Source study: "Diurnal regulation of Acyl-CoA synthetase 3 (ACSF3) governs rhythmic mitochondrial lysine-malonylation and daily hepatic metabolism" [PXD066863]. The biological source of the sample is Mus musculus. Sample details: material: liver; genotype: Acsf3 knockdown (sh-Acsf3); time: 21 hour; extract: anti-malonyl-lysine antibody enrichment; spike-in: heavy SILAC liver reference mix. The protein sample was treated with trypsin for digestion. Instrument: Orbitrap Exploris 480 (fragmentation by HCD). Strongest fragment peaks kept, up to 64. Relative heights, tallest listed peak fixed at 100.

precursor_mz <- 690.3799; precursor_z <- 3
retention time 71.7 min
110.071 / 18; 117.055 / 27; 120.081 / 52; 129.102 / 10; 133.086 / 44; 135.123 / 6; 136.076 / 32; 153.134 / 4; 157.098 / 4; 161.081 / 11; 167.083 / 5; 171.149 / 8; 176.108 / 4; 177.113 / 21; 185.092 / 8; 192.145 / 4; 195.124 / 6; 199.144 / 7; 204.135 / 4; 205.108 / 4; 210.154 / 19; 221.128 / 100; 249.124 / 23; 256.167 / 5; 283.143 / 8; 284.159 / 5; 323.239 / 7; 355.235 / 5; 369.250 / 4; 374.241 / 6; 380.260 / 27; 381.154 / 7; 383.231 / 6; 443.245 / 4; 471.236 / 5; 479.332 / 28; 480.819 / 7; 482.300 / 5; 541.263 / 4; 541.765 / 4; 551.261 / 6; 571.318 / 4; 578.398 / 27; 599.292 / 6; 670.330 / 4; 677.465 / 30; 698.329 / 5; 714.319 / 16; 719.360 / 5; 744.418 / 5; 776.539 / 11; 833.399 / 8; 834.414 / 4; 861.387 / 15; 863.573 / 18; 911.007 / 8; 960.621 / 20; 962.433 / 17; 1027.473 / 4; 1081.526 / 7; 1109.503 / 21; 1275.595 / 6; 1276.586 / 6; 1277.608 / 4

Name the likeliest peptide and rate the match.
{"TFYGLHQDFPSVVVVGLGK[+6.0201]": "high"}

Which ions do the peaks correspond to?
153.13: y1
210.15: y2
323.24: y3
380.26: y4
479.33: y5
578.40: y6
677.47: y7
776.54: y8
863.57: y9
960.62: y10
480.82: y10++
744.42: y14++
911.01: y17++
249.12: b2
719.36: b6
962.43: b8
1109.50: b9
135.12: y1-H2O
192.15: y2-H2O
1275.60: b11-H2O
1276.59: b11-NH3
221.13: a2
129.10: int(VG-CO)
157.10: int(VG)
167.08: int(PS-H2O)
171.15: int(VV-CO)
185.09: int(PS)
199.14: int(VV)
256.17: int(VVG)
284.16: int(PSV)
355.24: int(VVVG)
369.25: int(VVGL)
381.15: int(HQD)
383.23: int(PSVV)
471.24: int(YGLH)
482.30: int(PSVVV)
110.07: imm(H)
120.08: imm(F)
136.08: imm(Y)